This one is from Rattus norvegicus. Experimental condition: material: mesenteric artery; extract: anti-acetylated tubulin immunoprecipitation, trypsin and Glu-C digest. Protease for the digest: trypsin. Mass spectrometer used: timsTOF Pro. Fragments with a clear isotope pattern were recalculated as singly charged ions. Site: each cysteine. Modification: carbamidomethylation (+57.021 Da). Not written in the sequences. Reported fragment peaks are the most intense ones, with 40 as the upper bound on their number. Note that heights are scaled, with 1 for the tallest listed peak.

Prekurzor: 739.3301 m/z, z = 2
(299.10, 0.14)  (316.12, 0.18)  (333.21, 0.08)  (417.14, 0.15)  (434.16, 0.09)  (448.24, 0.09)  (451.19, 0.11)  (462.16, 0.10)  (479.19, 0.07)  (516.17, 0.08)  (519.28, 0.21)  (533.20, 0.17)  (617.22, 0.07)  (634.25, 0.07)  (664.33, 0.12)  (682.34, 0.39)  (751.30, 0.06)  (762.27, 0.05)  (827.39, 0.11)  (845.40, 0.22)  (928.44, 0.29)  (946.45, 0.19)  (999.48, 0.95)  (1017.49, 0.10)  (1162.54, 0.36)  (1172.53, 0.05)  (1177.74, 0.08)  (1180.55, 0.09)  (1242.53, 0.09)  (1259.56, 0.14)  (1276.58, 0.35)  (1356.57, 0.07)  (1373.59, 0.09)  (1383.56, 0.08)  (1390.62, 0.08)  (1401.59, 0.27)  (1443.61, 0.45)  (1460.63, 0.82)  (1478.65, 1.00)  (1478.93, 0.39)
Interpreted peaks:
- b3-NH3, 299.10
- b3, 316.12
- y3, 333.21
- y4, 448.24
- a4, 451.19
- b4-NH3, 462.16
- b4, 479.19
- y5, 519.28
- b5-NH3, 533.20
- y6-H2O, 664.33
- y6, 682.34
- y7-H2O, 827.39
- y7, 845.40
- y8, 928.44
- y9, 999.48
- y10, 1162.54
- y11-NH3, 1259.56
- y11, 1276.58
- y12-NH3, 1373.59
- y12, 1390.62
Putative peptide: SNNYAT[Dehydrated]YYADSVK
Chance of being right: 0.85
Lower-ranked matches: something else [0.15]
Calculated monoisotopic mass: 1476.6521 Da
Precursor error: -4.4 ppm
Share of listed intensity explained: 50%
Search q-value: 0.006
Protein match: Ig-like domain-containing protein (A0ABK0M682)
Residues the ladder does not order: S11-K13